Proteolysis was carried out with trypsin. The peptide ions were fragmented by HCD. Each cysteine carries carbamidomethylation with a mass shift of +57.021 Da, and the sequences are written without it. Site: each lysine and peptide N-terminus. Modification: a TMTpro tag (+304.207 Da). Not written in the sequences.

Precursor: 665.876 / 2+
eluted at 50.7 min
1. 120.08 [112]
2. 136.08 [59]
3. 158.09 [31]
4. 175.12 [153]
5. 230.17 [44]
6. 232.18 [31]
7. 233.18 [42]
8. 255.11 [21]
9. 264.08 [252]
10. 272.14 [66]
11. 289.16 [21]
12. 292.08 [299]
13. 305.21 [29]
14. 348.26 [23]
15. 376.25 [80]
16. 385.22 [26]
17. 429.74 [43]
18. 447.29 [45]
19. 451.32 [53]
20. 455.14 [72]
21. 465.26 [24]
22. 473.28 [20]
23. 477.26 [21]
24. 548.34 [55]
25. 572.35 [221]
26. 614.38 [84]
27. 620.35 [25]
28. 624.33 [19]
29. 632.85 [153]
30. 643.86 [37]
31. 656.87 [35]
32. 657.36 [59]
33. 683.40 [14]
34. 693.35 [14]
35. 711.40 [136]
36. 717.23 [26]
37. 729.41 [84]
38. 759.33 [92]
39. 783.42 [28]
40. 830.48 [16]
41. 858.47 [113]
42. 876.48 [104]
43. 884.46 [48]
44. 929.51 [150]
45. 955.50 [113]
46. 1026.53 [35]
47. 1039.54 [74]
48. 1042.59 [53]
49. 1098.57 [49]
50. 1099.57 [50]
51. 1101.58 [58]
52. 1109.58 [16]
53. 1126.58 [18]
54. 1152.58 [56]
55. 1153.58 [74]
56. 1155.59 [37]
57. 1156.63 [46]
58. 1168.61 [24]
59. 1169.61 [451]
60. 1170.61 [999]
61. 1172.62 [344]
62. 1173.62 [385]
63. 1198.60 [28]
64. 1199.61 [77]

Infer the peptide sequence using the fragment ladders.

The uncharged mass of the precursor at m/z 665.876 (2+) is 1329.737 Da.

y ladder, starting at 19.018 for water plus a proton, read from the C-terminus:
y1 175.12: +156.10 = R
y2 289.16: +114.04 = N
y4 473.28: +184.12 = a gap consistent with A + L/I
y5 620.35: +147.07 = F
y6 783.42: +163.07 = Y
y7 884.46: +101.04 = T
y8 955.50: +71.04 = A
Interval from the last y ion to the full peptide (MH+): 375.24 = A with the terminal +304.21

In the b series, reading runs from the N-terminus and begins at a proton (1.007):
b1 376.25: +375.24 = A with the terminal +304.21
b2 447.29: +71.04 = A
b3 548.34: +101.05 = T
b4 711.40: +163.06 = Y
b5 858.47: +147.07 = F
b6 929.51: +71.04 = A
b7 1042.59: +113.08 = L/I
b8 1156.63: +114.04 = N
MH+ minus water minus the last b ion: 156.10 = R

The peptide matched here is AATYFALNR; its mass is calculated as 1329.737 Da. Telling L from I takes more than these masses.

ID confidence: very strong, 99%
Matched peaks: 175.12 = y(1) +R; 289.16 = y(2) +N; 473.28 = y(4) +AL; 620.35 = y(5) +F; 783.42 = y(6) +Y; 884.46 = y(7) +T; 955.50 = y(8) +A; 376.25 = b(1) +A; 447.29 = b(2) +A; 548.34 = b(3) +T; 711.40 = b(4) +Y; 858.47 = b(5) +F; 929.51 = b(6) +A; 1042.59 = b(7) +L; 1156.63 = b(8) +N; 158.09 = y(1)-NH3; 272.14 = y(2)-NH3; 385.22 = y(3)-NH3; 348.26 = a(1); 683.40 = a(4); 830.48 = a(5); 656.87 = prec-H2O²⁺; 657.36 = prec-NH3²⁺; 120.08 = imm. F; 136.08 = imm. Y; 305.21 = cleaved tag